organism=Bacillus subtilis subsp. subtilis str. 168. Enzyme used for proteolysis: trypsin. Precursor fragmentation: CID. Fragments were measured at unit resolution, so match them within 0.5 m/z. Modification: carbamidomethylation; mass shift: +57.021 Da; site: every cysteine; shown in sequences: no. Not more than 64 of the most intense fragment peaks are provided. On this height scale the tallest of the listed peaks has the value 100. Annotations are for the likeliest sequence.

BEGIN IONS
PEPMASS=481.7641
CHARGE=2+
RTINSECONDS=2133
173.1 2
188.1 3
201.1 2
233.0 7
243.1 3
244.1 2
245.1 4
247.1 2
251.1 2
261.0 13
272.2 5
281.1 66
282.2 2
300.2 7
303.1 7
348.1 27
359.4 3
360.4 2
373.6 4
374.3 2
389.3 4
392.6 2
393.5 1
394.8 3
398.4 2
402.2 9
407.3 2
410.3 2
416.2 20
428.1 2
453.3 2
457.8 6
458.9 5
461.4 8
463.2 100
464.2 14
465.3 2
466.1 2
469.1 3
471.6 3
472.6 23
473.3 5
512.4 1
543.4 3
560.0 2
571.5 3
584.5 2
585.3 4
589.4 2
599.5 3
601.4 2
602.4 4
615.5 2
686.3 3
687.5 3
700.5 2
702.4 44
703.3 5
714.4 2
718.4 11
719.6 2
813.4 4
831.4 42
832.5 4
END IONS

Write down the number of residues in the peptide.
8 amino acid residues.

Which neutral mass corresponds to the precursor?
Mass (neutral) 961.514 Da, computed as (m/z − 1.00728) × 2.

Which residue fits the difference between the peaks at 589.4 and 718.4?
A gap of 129.0 fits glutamate (E), residue mass 129.0.

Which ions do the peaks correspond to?
| m/z | ion |
|---|---|
| 702.4 | y6 |
| 831.4 | y7 |
| 348.1 | b3 |
| 472.6 | precursor-H2O++ |
| 416.2 | y7++ or b7++ |
| 261.0 | b2 |
| 718.4 | b6 |
| 233.0 | a2 |
| 703.3 | y6 13C |
| 832.5 | y7 13C |
| 245.1 | y2 |
| 243.1 | b2-H2O |
| 589.4 | b5 |
| 374.3 | y3 |
| 615.5 | y5 |
| 719.6 | b6 13C |

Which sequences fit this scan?
MESKIEIL (95%)

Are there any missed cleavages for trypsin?
Yes: after K4 (1 in all).

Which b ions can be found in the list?
b2, b3, b5 and b6.

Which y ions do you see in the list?
y2, y3, y5, y6 and y7.